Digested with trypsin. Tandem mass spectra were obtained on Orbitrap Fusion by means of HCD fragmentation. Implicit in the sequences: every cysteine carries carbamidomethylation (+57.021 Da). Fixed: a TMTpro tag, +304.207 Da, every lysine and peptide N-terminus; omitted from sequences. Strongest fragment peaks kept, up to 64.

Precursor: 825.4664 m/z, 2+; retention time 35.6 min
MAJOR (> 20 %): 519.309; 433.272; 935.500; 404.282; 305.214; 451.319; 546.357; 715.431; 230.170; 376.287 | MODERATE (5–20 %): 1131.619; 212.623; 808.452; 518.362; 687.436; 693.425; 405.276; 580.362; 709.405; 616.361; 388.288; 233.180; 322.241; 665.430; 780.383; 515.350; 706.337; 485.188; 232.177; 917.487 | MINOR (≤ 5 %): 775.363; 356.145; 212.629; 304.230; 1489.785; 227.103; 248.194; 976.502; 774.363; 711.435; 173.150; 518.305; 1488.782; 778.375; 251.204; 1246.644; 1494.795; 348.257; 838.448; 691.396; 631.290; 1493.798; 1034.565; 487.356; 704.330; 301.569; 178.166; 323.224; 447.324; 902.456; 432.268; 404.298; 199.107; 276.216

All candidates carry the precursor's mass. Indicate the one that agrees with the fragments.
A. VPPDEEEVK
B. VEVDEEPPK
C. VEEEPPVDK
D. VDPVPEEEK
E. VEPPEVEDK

Answer: D

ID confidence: 99%
Annotation: 199.11 int(PE-CO), 227.10 int(PE), 305.21 tag ion, 356.15 int(PEE), 376.29 a1, 404.28 b1, 451.32 y1, 485.19 int(PEEE), 519.31 b2, 580.36 y2, 616.36 b3, 687.44 a4, 691.40 y3-H2O, 709.41 y3, 715.43 b4, 838.45 y4, 917.49 y5-H2O, 935.50 y5, 1034.57 y6, 1131.62 y7, 1246.64 y8